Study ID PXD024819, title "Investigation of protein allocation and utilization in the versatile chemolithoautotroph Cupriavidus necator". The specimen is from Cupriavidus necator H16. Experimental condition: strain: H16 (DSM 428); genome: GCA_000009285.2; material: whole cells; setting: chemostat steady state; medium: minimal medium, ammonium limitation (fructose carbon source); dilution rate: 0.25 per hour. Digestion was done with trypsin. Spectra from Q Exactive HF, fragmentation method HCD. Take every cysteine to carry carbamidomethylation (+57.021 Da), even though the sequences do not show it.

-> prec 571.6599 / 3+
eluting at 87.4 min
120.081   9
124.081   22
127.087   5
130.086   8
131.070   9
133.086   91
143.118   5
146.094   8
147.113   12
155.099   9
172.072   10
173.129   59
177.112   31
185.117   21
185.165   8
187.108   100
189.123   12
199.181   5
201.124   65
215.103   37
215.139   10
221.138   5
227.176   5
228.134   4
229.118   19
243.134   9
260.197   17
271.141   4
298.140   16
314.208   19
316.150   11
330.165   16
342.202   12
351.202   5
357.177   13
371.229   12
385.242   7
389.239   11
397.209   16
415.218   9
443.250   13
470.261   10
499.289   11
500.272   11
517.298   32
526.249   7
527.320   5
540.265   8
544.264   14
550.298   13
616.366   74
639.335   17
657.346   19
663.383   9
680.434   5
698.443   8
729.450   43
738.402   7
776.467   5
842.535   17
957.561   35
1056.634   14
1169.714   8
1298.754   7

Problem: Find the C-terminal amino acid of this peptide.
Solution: Lysine, K.

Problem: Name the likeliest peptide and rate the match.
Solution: DVTVELVDLLVQELK (firm, 99%)

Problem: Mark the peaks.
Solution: {"147.113": "y1", "260.197": "y2", "389.239": "y3", "517.298": "y4", "616.366": "y5", "729.450": "y6", "842.535": "y7", "957.561": "y8", "1056.634": "y9", "1169.714": "y10", "1298.754": "y11", "215.103": "b2", "316.150": "b3", "415.218": "b4", "544.264": "b5", "657.346": "b6", "130.086": "y1-NH3", "371.229": "y3-H2O", "499.289": "y4-H2O", "500.272": "y4-NH3", "298.140": "b3-H2O", "397.209": "b4-H2O", "526.249": "b5-H2O", "639.335": "b6-H2O", "738.402": "b7-H2O", "187.108": "a2", "173.129": "int VT-CO", "199.181": "int LL-CO", "201.124": "int VT", "215.139": "int EL-CO", "227.176": "int LL", "228.134": "int VQ", "229.118": "int VE", "243.134": "int EL", "330.165": "int TVE", "342.202": "int VEL", "357.177": "int VQE", "443.250": "int TVEL", "470.261": "int LVQE"}
Likely co-fragmented peptide: GNVIDLAVGVIIGAAFGK [z=3] - b2 172.072, b3 271.141, y3 351.202, y6 550.298, y7 663.383, y8 776.467